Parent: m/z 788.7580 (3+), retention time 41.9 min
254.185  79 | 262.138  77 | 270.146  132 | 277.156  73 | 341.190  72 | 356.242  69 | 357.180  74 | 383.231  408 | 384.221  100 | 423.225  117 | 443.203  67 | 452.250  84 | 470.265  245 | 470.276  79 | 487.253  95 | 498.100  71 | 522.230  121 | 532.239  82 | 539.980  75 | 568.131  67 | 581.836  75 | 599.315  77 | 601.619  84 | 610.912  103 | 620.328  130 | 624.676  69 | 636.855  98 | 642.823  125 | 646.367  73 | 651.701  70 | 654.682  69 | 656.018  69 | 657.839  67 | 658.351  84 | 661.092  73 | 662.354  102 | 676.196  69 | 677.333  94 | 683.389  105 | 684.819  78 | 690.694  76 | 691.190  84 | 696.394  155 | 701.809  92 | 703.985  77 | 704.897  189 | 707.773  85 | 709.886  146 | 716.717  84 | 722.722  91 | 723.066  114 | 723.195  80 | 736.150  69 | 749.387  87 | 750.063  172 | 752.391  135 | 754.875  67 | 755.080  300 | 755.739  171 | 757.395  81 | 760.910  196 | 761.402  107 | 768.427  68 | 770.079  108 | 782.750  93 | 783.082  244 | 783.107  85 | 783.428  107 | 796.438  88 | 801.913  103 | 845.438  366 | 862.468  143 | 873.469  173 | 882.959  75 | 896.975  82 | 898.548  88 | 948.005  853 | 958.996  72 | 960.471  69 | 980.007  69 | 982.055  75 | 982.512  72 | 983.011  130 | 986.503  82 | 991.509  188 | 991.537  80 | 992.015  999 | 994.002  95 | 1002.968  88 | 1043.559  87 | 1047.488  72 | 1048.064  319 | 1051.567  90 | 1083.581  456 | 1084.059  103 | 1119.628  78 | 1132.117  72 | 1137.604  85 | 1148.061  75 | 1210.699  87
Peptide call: TPALSPQRPLTTQQPQSGTLKD
Confidence: very high
Other candidates: none close
Mods: none; Elemental formula: C101H170N30O35; Calculated mass: 2363.2445 Da; Error: +3.2 ppm; Share of listed intensity explained: 38%; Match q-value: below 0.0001; Protein: Synapsin-2 (SYN2, Q92777); Neutral mass: 2363.252 Da; Specificity: one end was not made by the enzyme
Peak annotations: y2+ at 262.138; b3+ at 270.146; b4+ at 383.231; y8++ at 423.225; b5-H2O+ at 452.250; b5+ at 470.265; y9++ at 487.253; b11++ at 581.836; y6+ at 620.328; b13++ at 696.394; y20+++ at 722.722; y21+++ at 755.080; y14++ at 757.395; precursor-H2O+++ at 782.750; precursor-NH3+++ at 783.082; y8+ at 845.438; y17++ at 948.005; y18-H2O++ at 982.512; y18-NH3++ at 983.011; y18++ at 991.509; b20-NH3++ at 1043.559; y19++ at 1048.064; y20++ at 1083.581; y21++ at 1132.117

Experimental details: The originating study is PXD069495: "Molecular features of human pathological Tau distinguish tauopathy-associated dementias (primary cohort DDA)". The sample material stems from Homo sapiens. Recorded for this sample: material: cerebral cortex; clinical group: chronic traumatic encephalopathy; extract: sarkosyl-insoluble fraction. The digesting enzyme was trypsin. Instrument used: timsTOF Pro.